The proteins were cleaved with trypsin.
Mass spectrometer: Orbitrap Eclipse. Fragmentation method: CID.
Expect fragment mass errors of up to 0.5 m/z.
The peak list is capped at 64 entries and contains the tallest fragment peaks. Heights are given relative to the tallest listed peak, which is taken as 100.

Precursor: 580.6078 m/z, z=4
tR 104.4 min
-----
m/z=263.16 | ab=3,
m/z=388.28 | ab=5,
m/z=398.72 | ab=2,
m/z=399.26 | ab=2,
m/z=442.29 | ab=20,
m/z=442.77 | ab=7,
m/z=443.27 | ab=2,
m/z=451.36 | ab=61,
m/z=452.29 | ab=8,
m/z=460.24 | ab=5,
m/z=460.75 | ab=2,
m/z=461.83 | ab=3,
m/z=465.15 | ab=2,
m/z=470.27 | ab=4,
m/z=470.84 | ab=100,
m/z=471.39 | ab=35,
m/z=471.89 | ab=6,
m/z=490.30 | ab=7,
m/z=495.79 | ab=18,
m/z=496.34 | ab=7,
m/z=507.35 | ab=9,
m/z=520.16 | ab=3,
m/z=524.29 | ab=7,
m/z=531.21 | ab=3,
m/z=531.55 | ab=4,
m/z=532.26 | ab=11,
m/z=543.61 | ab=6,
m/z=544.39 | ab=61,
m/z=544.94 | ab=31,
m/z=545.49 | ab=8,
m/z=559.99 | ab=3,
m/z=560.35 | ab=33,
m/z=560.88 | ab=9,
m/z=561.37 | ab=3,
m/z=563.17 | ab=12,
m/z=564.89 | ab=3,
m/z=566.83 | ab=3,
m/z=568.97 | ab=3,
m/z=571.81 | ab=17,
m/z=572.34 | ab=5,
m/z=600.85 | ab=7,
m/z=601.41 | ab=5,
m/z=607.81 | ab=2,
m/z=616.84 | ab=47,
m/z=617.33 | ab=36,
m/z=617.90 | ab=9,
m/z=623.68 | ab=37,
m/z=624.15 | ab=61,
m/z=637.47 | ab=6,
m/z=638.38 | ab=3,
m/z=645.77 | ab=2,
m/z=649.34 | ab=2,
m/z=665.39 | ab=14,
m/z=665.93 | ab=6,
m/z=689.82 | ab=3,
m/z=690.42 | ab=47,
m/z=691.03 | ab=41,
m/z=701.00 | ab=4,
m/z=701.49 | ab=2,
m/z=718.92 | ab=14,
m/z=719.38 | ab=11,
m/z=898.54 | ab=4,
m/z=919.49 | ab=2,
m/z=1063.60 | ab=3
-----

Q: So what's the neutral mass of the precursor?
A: Using (m/z − 1.00728) × 4, the mass is 2318.402 Da.

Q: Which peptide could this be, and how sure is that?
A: (tmtpro)-DALTTLAELFGK(tmtpro)K(tmtpro)
Conf.: 99%

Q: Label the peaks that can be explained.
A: [(451.36, "y1"), (442.29, "y2++"), (470.84, "y3++"), (544.39, "y4++"), (665.39, "y6++"), (701.00, "y7++"), (919.49, "b6"), (460.24, "b6++"), (495.79, "b7++"), (560.35, "b8++"), (616.84, "b9++"), (690.42, "b10++"), (718.92, "b11++"), (452.29, "y1 isotope")]

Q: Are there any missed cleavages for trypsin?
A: The sequence shows 1: after K12.